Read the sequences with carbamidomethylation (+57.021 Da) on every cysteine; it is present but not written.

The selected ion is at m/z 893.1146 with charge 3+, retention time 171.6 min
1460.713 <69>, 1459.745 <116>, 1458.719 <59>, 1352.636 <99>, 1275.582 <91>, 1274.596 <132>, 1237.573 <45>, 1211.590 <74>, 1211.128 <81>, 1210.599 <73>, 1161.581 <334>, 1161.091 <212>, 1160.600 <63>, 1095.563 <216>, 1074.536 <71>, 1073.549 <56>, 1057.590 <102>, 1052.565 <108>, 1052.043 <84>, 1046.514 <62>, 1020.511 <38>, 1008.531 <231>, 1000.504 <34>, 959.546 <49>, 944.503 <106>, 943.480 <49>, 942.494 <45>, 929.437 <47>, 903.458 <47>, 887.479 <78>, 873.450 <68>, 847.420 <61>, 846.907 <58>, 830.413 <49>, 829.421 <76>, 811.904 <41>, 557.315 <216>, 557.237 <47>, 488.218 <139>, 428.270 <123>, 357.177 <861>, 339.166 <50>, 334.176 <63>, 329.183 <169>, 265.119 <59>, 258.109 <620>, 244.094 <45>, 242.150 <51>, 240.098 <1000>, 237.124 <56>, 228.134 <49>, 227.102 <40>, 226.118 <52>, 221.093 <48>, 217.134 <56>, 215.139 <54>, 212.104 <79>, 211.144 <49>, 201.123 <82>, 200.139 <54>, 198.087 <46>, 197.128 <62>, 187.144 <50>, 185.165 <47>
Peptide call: (ac)-SQVMSSPLLAGGHAVSLAPCDEPRR [very likely]
PTMs: acetylation on the N-terminus
Calculated mass: 2676.3112 Da
Mass error: +4.0 ppm
Share of listed intensity explained: 63%
Cleavages seen: 10 of 24
Protein: Tensin-4 (TNS4, Q8IZW8)
Order taken from the database: S1-Q2, P7-L8, A10-A18, P19-D21, P23-R25
Peak labels: 200.139 [int. QV-28]; 201.123 [int. SL]; 211.144 [int. PL]; 227.102 [int. EP]; 228.134 [int. QV]; 240.098 [b2-18]; 242.150 [int. LAG]; 258.109 [b2]; 329.183 [a3]; 339.166 [b3-18]; 357.177 [b3]; 428.270 [y3]; 488.218 [b4]; 557.237 [b5-18]; 557.315 [y4]; 830.413 [b17-18^2+]; 846.907 [y16^2+]; 903.458 [y17^2+]; 929.437 [y7]; 1008.531 [y19^2+]; 1052.043 [y20^2+]; 1095.563 [y21^2+]; 1161.091 [y22^2+]; 1210.599 [y23^2+]; 1459.745 [b15-18]; 1460.713 [b15-17]

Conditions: This one is from Homo sapiens. Sample details: material: cell line; strain: CAOV3. The peptides come from proteins digested with trypsin. Dissociation method: HCD.